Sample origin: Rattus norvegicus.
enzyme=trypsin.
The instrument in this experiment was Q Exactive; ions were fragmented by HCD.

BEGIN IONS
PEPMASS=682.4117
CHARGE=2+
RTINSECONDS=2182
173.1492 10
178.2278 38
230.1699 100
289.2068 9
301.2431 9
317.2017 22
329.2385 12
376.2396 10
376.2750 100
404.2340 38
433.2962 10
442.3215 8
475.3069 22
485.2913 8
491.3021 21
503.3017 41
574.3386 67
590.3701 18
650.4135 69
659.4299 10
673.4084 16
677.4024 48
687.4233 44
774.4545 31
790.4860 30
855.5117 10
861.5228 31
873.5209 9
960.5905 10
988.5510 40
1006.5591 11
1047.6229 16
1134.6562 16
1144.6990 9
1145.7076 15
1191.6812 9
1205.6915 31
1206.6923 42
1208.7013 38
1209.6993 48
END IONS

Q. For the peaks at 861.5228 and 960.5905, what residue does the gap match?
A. gap=99.0677; residue=valine (V); residue mass=99.0684

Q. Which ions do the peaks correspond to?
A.
y1: 376.2750
y2: 491.3021
y3: 590.3701
y4: 677.4024
y5: 790.4860
y6: 861.5228
y7: 960.5905
y8: 1047.6229
b1: 317.2017
b2: 404.2340
b3: 503.3017
b4: 574.3386
b5: 687.4233
b6: 774.4545
b7: 873.5209
b8: 988.5510
b3-H2O: 485.2913
b7-H2O: 855.5117
a1: 289.2068
a2: 376.2396
a3: 475.3069
a5: 659.4299
prec-H2O++: 673.4084
tag ion: 230.1699

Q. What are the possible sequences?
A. (+229.16)-SSVALSVDK(+229.16)
Est. probability: 99%

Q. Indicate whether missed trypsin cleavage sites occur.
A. The peptide contains none.

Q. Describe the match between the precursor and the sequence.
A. The expected m/z is 682.4135, making the error -2.6 ppm.

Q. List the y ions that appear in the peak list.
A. y1, y2, y3, y4, y5, y6, y7 and y8.

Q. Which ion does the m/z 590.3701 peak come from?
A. m/z 590.3701 is assigned as y3, that is, the last 3 residues (VDK), charge 1+.